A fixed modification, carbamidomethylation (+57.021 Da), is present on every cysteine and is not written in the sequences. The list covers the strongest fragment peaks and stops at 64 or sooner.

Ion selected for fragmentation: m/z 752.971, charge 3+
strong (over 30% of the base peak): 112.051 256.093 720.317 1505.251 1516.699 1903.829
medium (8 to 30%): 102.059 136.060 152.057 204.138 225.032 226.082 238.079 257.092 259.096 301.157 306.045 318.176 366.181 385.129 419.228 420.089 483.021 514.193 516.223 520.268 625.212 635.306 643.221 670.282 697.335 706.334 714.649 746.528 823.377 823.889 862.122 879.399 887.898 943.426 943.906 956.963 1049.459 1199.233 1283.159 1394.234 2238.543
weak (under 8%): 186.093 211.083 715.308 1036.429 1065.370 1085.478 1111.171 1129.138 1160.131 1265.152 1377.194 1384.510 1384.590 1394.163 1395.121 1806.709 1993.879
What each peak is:
204.14: y2
256.09: b3-H3PO4
318.18: y3
385.13: b4-H3PO4
419.23: y4
516.22: y10-H2O^2+
520.27: y5
635.31: y6
643.22: b6-H3PO4
670.28: b12-H3PO4^2+
706.33: y7
720.32: parent-H3PO4^3+
823.38: y15^2+
879.40: y16-NH3^2+
887.90: y16^2+
943.43: y17-H2O^2+
943.91: y17-NH3^2+
1036.43: y19-H2O^2+
1049.46: y10
1516.70: y14
1903.83: y17
Assignment: S[Phospho]GEEEEPRDVNDNADTTNGK
Reliability: 0.99
Alternatives: none
Chemical formula: C84H134N27O44P; Calculated mass: 2255.8816 Da; Share of listed intensity explained: 46%; Backbone bonds with an ion: 11 of 19

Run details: The sample is from Arabidopsis thaliana. The peptides come from proteins digested with trypsin. Spectrometer: TripleTOF 5600.